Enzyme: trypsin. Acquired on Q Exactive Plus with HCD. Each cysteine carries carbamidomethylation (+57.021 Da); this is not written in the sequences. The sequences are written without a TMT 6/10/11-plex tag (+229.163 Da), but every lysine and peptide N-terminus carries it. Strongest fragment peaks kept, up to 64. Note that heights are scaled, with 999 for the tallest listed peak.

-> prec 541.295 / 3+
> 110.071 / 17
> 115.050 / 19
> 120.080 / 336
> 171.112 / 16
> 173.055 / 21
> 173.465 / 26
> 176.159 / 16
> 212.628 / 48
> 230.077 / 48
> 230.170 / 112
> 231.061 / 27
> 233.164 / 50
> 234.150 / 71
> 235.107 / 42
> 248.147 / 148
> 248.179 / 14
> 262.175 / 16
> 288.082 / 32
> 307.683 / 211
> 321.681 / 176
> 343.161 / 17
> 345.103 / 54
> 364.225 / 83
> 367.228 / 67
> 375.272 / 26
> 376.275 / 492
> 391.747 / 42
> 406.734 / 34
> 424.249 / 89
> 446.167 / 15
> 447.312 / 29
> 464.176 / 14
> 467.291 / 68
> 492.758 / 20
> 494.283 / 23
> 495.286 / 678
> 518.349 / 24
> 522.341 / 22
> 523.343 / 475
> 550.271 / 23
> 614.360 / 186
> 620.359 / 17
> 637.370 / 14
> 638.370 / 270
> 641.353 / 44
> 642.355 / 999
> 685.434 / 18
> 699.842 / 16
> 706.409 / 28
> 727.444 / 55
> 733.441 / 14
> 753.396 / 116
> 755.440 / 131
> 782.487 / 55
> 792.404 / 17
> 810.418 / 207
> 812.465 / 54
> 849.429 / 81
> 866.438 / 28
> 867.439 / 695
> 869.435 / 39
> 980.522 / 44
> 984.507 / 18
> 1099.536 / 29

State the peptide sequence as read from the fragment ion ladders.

At charge 3+, a precursor m/z of 541.295 gives a neutral mass of 1620.863 Da.

With water plus a proton (19.018) as the starting point, the y ladder from the C-terminus reads:
y1 376.275: +357.257 = K(+229.16)
y2 523.343: +147.068 = F
y3 638.370: +115.027 = D
y4 753.396: +115.026 = D
y5 810.418: +57.022 = G
y6 867.439: +57.021 = G
y7 980.522: +113.083 = L/I
Last y ion to whole peptide (MH+): 641.35 = an unassigned stretch

The b-ion series, read from the N-terminus, with a start of 1.007 (one proton):
b1 367.228: +366.221 = H with the terminal +229.16
b2 424.249: +57.021 = G
b3 495.286: +71.037 = A
b4 642.355: +147.069 = F
b5 755.440: +113.085 = L/I
b6 812.465: +57.025 = G
b8 984.507: +172.042 = tentatively D + G, order unknown
b9 1099.536: +115.029 = D
Between the last b ion and the whole peptide (MH+ - H2O): 504.32 = tentatively F + K(+229.16), order unknown

Peptide matched to the spectrum: HGAFIGGDDFK, computed mass 1620.867 Da. The ladders do not distinguish L from I.

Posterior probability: 99%
Ions assigned: [(376.28, "y1 +K"), (523.34, "y2 +F"), (262.18, "y2++"), (638.37, "y3 +D"), (753.40, "y4 +D"), (810.42, "y5 +G"), (867.44, "y6 +G"), (980.52, "y7 +I"), (367.23, "b1 +H"), (424.25, "b2 +G"), (212.63, "b2++"), (495.29, "b3 +A"), (248.15, "b3++"), (642.36, "b4 +F"), (321.68, "b4++"), (755.44, "b5 +I"), (812.47, "b6 +G"), (406.73, "b6++"), (984.51, "b8 +GD"), (492.76, "b8++"), (1099.54, "b9 +D"), (550.27, "b9++"), (620.36, "y3-H2O"), (792.40, "y5-H2O"), (849.43, "y6-H2O"), (467.29, "a3"), (614.36, "a4"), (727.44, "a5"), (115.05, "int. GG"), (171.11, "int. IG"), (173.06, "int. GD"), (230.08, "int. GGD"), (231.06, "int. DD"), (288.08, "int. GDD"), (343.16, "int. IGGD"), (345.10, "int. GGDD"), (110.07, "H immonium"), (120.08, "F immonium"), (230.17, "intact tag")]